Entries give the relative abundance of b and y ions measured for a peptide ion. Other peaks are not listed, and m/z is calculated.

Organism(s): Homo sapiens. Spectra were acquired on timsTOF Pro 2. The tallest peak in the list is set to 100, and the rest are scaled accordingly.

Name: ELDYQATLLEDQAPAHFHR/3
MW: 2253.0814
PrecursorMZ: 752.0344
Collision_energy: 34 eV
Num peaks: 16
358.161 50 b3
521.224 30 b4
539.763 100 y9++
596.305 24 y4
604.284 47 y10++
660.826 36 y11++
764.395 35 y6
767.892 30 y13++
803.410 60 y14++
835.432 16 y7
867.440 54 y15++
948.971 40 y16++
963.491 37 y8
1006.485 60 y17++
1078.518 30 y9
1207.560 23 y10

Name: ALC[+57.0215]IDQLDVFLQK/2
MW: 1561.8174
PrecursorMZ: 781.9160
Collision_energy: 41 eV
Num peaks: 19
275.171 17 y2
345.159 83 b3
388.255 34 y3
458.243 17 b4
535.324 99 y4
573.270 35 b5
634.392 32 y5
701.329 16 b6
749.419 73 y6
814.413 18 b7
862.503 73 y7
929.440 27 b8
990.562 49 y8
1028.508 14 b9
1105.589 100 y9
1175.577 13 b10
1218.673 27 y10
1378.703 22 y11
1416.719 8 b12

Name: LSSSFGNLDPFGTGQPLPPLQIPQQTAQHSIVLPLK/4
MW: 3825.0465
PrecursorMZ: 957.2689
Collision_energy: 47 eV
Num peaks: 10
357.250 100 y3
470.334 46 y4
693.320 58 b7
780.449 46 y14++
806.404 10 b8
921.431 87 b9
1006.089 69 y18++
1054.615 96 y19++
1105.673 97 y10
1165.552 99 b11

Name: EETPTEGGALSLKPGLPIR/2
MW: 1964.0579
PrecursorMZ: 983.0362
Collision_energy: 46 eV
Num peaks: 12
385.256 81 y3
652.414 100 y6
744.305 62 b7
780.509 64 y7
801.326 38 b8
980.625 45 y9
985.447 35 b10
1093.709 29 y10
1185.563 26 b12
1278.789 28 y13
1313.658 33 b13
1407.832 21 y14

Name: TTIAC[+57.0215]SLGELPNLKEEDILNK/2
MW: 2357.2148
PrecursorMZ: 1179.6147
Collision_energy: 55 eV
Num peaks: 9
374.240 60 y3
487.324 100 y4
731.393 20 y6
860.436 75 y7
933.435 70 b9
1046.519 58 b10
1215.658 71 y10
1257.614 67 b12
1312.711 75 y11

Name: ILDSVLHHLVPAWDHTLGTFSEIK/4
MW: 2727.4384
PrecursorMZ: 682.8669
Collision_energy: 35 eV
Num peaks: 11
389.239 54 y3
476.271 62 y4
528.303 45 b5
624.317 78 y11++
641.387 49 b6
724.388 62 y6
781.409 100 y7
801.402 77 y14++
894.493 58 y8
995.541 32 y9
1132.600 41 y10

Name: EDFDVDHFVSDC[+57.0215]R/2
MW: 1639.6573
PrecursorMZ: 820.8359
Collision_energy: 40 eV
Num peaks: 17
335.150 69 y2
392.145 43 b3
450.177 40 y3
507.172 48 b4
537.209 35 y4
606.241 37 b5
636.277 56 y5
721.268 100 b6
783.345 70 y6
858.326 33 b7
920.404 64 y7
1005.395 15 b8
1035.431 67 y8
1104.463 30 b9
1134.500 35 y9
1249.527 10 y10
1306.522 45 b11

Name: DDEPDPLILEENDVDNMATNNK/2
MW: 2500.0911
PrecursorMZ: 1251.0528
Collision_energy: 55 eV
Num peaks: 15
457.157 100 b4
476.246 56 y4
547.283 34 y5
572.183 72 b5
669.236 95 b6
678.324 46 y6
782.320 46 b7
792.367 25 y7
895.404 99 b8
1008.488 27 b9
1137.531 48 b10
1235.532 50 y11
1266.574 44 b11
1364.575 49 y12
1493.617 31 y13